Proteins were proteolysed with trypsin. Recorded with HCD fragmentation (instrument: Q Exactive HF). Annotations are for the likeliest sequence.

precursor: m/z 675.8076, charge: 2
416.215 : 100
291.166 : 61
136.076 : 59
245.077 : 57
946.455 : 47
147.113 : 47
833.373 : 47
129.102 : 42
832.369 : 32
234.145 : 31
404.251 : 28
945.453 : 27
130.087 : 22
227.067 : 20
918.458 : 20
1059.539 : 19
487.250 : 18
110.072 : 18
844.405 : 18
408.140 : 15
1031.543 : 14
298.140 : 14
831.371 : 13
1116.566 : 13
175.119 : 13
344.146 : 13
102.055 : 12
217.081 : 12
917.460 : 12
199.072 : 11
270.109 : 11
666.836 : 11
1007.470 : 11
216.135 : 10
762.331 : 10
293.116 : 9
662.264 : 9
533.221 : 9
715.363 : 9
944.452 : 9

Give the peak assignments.
y1+ +K at 147.11, y4+ +PGD at 416.22, y5+ +A at 487.25, y7+ +DL at 715.36, y8+ +E at 844.41, y9+ +Y at 1007.47, b2+ +ED at 245.08, b3+ +V at 344.15, y1-H2O+ at 129.10, y1-NH3+ at 130.09, b2-H2O+ at 227.07, a1+ at 102.06, a2+ at 217.08, int. PGD at 270.11, int. YE at 293.12, int. YED at 408.14, imm. Y at 136.08

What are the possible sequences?
EDVYEDLAPGDK, probability 99%

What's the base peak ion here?
Peak at m/z 416.215, assigned y4+: the last 4 residues (PGDK), charge 1+.

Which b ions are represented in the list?
b2 and b3.